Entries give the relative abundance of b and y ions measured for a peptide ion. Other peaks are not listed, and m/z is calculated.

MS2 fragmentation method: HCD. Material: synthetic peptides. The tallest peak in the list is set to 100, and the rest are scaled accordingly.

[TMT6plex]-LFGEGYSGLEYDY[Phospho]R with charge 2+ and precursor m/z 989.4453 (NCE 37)
'1635.636','6'[y13]  '1560.742','9'[b12]  '1302.504','7'[y10]  '1282.652','9'[b10]  '1153.609','9'[b9]
'1082.419','5'[y8]  '1040.525','10'[b8]  '983.504','6'[b7]  '896.472','8'[b6]  '733.408','13'[b5]
'696.239','14'[y4]  '676.387','20'[b4]  '547.344','10'[b3]  '490.323','17'[b2]  '418.149','100'[y2]
'343.254','43'[b1]  '175.119','23'[y1]

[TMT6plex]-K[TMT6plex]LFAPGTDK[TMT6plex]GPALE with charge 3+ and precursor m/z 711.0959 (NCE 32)
'1288.767','3'[b8]  '1284.700','5'[y11]  '1213.663','23'[y10]  '1116.610','7'[y9]  '1059.588','4'[y8]
'992.614','1'[b13(2+)]  '958.541','6'[y7]  '936.072','4'[b12(2+)]  '918.618','24'[b4]  '900.553','3'[b11(2+)]
'852.027','8'[b10(2+)]  '847.581','13'[b3]  '843.514','19'[y6]  '823.516','10'[b9(2+)]  '700.512','8'[b2]
'644.887','32'[b8(2+)]  '642.854','5'[y11(2+)]  '607.335','32'[y10(2+)]  '587.428','7'[b1]  '587.373','3'[b7(2+)]
'536.850','9'[b6(2+)]  '508.339','5'[b5(2+)]  '486.256','3'[y5]  '459.812','100'[b4(2+)]  '429.234','8'[y4]
'424.294','91'[b3(2+)]  '350.760','25'[b2(2+)]  '294.218','12'[b1(2+)]  '261.145','8'[y2]  '148.060','5'[y1]

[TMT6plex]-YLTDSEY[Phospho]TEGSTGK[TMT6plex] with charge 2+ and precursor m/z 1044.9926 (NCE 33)
'1696.752','7'[y13]  '1583.668','9'[y12]  '1482.620','9'[y11]  '1367.593','35'[y10]  '1151.518','8'[y8]
'938.467','17'[b6]  '908.489','19'[y7]  '809.424','7'[b5]  '807.441','14'[y6]  '722.392','100'[b4]
'678.398','43'[y5]  '621.377','13'[y4]  '607.365','22'[b3]  '534.345','16'[y3]  '506.318','43'[b2]
'433.297','41'[y2]  '393.234','63'[b1]  '376.276','33'[y1]

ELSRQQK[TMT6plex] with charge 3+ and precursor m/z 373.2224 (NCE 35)
'632.393','14'[y3]  '504.334','20'[y2]  '494.809','15'[y6(2+)]  '438.267','94'[y5(2+)]  '394.751','16'[y4(2+)]
'376.276','100'[y1]